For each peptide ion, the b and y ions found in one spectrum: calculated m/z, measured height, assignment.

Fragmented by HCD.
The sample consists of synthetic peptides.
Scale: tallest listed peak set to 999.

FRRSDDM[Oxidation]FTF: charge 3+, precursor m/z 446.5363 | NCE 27
166.086	918	y1
267.134	112	y2
331.672	130	b5^2
389.186	688	b6^2
462.703	999	b7^2
536.237	653	b8^2
586.761	549	b9^2
777.364	22	b6

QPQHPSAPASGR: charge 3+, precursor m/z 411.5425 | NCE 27
175.119	27	y1
226.119	5	b2
232.140	23	y2
244.135	959	y5^2
279.653	27	y6^2
319.172	247	y3
371.696	291	y8^2
390.210	385	y4
422.209	9	b8^2
440.225	27	y9^2
487.262	999	y5
491.236	11	b4
552.781	23	y11^2
558.299	178	y6
645.331	139	y7
742.384	101	y8

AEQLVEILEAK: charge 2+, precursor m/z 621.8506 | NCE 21
147.113	67	y1
201.087	432	b2
218.150	182	y2
329.146	747	b3
347.193	381	y3
401.239	22	y7^2
442.230	530	b4
460.277	260	y4
521.811	999	y9^2
541.298	400	b5
573.361	225	y5
586.332	73	y10^2
670.341	140	b6
702.403	929	y6
783.425	191	b7
801.472	950	y7
896.509	190	b8
914.556	649	y8
1025.551	134	b9
1042.614	404	y9
1096.589	24	b10

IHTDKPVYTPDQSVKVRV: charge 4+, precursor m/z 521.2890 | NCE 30
118.086	160	y1
251.150	544	b2
251.179	53	y4^2
274.187	64	y2
343.201	54	y9^3
344.229	49	y6^2
346.690	97	b6^2
352.198	52	b3
373.256	73	y3
408.259	213	y7^2
465.772	52	y8^2
467.225	85	b4
496.612	154	y13^3
501.351	291	y4
514.298	999	y9^2
539.310	187	y14^3
564.822	502	y10^2
595.320	106	b5
600.419	65	y5
611.335	541	y16^3
634.320	151	b11^2
646.354	528	y11^2
657.022	67	y17^3
687.451	96	y6
695.888	140	y12^2
744.414	482	y13^2
1027.589	174	y9

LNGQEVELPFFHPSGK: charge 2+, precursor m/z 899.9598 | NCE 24
147.113	29	y1
228.134	91	b2
285.156	41	b3
291.166	42	y3
388.219	505	y4
413.214	98	b4
542.257	96	b5
641.325	83	b6
672.346	76	y6
757.886	27	y13^2
770.368	160	b7
786.396	305	y14^2
819.415	44	y7
843.418	105	y15^2
883.452	226	b8
916.468	999	y8
1029.552	316	y9
1158.594	457	y10
1257.663	271	y11
1274.642	60	b11
1386.705	169	y12
1411.700	227	b12
1571.785	57	y14